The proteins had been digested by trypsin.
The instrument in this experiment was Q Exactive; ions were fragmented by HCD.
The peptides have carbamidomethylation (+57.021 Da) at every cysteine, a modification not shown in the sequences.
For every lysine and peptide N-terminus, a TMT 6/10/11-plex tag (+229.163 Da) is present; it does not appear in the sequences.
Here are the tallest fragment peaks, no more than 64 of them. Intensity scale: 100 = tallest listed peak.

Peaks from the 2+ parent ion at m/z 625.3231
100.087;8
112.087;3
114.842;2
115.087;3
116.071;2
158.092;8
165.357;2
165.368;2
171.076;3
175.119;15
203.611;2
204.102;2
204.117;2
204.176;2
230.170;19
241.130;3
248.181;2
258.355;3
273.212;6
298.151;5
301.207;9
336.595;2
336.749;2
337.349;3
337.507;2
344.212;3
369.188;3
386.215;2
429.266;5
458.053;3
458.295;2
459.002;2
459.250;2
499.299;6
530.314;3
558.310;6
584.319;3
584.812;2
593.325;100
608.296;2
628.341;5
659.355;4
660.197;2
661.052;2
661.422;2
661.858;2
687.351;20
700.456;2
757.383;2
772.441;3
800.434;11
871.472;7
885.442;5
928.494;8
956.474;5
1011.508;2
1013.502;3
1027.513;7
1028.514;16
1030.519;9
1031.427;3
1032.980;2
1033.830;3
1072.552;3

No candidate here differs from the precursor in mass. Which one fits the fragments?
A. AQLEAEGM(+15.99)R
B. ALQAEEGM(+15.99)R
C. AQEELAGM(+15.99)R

Pick C, AQEELAGM(+15.99)R. Matched b and y ions per candidate: 5 for A, 4 for B and 8 for C.

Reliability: very high
Interpreted peaks: parent-64^2 at 593.325 | b4 at 687.351 | intact tag at 230.170 | y1 at 175.119 | b5 at 800.434 | b1 at 301.207 | y1-17 at 158.092 | b7 at 928.494 | b6 at 871.472 | y5-64 at 499.299 | a1 at 273.212 | b3 at 558.310 | y8-64 at 885.442 | b2 at 429.266 | y6-64 at 628.341 | a4 at 659.355 | a3 at 530.314 | immonium R-17 at 112.087 | a5 at 772.441 | y4-64 at 386.215 | y7-64 at 757.383